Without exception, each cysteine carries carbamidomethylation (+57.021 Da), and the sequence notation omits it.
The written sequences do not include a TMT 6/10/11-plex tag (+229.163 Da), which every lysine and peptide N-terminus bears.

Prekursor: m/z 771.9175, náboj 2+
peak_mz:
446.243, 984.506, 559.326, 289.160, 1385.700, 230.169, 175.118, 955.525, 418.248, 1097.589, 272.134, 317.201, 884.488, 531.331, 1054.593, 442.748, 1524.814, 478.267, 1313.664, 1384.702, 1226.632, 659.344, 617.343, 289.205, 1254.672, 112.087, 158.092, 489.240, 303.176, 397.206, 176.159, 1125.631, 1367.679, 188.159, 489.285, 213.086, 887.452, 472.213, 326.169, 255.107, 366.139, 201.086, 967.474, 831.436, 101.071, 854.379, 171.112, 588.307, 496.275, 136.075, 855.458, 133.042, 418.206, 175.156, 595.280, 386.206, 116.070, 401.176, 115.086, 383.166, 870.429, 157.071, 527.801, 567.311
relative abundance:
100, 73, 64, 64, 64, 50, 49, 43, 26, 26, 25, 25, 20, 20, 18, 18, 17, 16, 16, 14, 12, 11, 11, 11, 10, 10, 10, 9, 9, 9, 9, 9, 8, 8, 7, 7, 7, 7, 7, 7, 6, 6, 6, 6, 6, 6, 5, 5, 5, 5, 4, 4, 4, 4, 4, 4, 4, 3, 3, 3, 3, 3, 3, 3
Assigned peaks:
446.243 b2
984.506 y9
559.326 b3
289.160 y2
230.169 cleaved tag
175.118 y1
955.525 b7
418.248 a2
1097.589 y10
272.134 y2-NH3
317.201 b1
884.488 b6
531.331 a3
1054.593 b8
1226.632 y11
659.344 y6
289.205 a1
1254.672 b10
112.087 immonium R-NH3
158.092 y1-NH3
489.240 y4
397.206 int PDIA
1125.631 b9
213.086 int PD
887.452 y8
472.213 y4-NH3
326.169 int LPD
201.086 int AE
967.474 y9-NH3
171.112 int AV
588.307 y5
496.275 int PDIAV
418.206 y3
401.176 y3-NH3
870.429 y8-NH3
567.311 int PDIAVA
Peptide matches: {"SELPDIAVAENR": "99%"}
Modifications: only the fixed ones
Intensity explained: 74%
Cleavages seen: 10 of 11
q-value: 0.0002
Source protein: Ig-like domain-containing protein (NEMVEDRAFT_v1g246644, A7SPS1)
Observed mass: 1541.820 Da
Order taken from the database: D5-I6

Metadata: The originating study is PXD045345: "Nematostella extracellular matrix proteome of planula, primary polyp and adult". The sample was prepared from Nematostella vectensis. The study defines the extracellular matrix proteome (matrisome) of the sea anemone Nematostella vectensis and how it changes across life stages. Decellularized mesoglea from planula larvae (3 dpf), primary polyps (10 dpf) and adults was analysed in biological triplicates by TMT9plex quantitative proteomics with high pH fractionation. Sample details: material: decellularized mesoglea (extracellular matrix). Digest: trypsin. The instrument in this experiment was Q Exactive.